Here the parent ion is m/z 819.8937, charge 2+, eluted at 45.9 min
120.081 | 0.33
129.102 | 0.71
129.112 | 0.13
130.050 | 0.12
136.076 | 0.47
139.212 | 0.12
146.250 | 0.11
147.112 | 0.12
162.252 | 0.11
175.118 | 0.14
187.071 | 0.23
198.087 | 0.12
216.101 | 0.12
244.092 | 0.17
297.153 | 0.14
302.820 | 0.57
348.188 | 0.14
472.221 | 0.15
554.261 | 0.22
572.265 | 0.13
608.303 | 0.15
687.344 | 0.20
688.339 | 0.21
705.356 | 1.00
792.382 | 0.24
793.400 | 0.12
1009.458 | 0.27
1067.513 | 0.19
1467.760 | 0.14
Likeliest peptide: GGEGTGLFQSPPYNSK
Est. probability: 90%
Alternative assignments: -
Mass error: +2.6 ppm; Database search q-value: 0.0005; Measured neutral mass: 1637.773 Da; Termini: one end was not made by the enzyme
Peak identities:
imm(F) 120.081
y_1-H2O 129.102
imm(Y) 136.076
y_1 147.112
int. GE 187.071
b_3 244.092
y_3 348.188
int. PPYN 472.221
b_7-H2O 554.261
b_7 572.265
y_5 608.303
y_6-H2O 687.344
y_6 705.356
y_7 792.382
y_9 1067.513

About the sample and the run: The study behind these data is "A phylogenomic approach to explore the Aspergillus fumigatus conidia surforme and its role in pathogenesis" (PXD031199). Recorded for this sample: material: conidial surface peptides (trypsin shaving); medium: potato dextrose agar. enzyme=trypsin. Source instrument: Q Exactive HF.